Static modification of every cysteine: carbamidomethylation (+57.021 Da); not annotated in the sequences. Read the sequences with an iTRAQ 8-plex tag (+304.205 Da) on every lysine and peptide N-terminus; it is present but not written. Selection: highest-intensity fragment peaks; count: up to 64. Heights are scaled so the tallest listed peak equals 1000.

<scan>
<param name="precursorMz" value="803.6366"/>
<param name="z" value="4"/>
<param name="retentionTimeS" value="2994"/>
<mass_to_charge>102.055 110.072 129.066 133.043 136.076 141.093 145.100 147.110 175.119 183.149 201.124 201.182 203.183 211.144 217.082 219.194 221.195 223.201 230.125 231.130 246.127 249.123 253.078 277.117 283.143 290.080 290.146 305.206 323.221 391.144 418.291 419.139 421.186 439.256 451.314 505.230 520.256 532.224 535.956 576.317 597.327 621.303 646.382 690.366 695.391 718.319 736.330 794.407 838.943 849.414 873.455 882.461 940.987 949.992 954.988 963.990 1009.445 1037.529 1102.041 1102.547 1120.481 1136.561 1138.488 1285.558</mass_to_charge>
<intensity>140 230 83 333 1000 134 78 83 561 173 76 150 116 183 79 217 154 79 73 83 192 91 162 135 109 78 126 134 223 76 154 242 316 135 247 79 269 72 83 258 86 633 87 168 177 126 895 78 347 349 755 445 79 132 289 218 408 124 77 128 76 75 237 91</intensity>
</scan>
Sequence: PLLDHPSEPVTDASYFECLDTVMDR (0.99)
Modifications: only the fixed ones
Elemental formula: C133[13C]7H215N34[15N]O47S2
Error: +0.5 ppm
Measured neutral mass: 3210.517 Da
Assignments:
102.06  E immonium
110.07  H immonium
133.04  C(cam) immonium
136.08  Y immonium
175.12  y1+
201.12  internal VT
217.08  internal SE
249.12  internal FE-CO
277.12  internal FE
290.08  internal EC
290.15  y2+
421.19  y3+
505.23  y8++
520.26  y4+
597.33  b8++
621.30  y5+
695.39  b10++
718.32  y6-H2O+
736.33  y6+
838.94  b13++
849.41  y7+
873.46  b14-H2O++
882.46  b14++
954.99  b15-H2O++
963.99  b15++
1009.45  y8+
1037.53  b16++
1102.04  b17++
1102.55  b17++ 13C
1120.48  y9-H2O+
1138.49  y9+
1285.56  y10+

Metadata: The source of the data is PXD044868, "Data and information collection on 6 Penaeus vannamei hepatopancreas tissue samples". Organism(s): Penaeus vannamei. The protease used was trypsin. Mass spectrometer used: Q Exactive HF.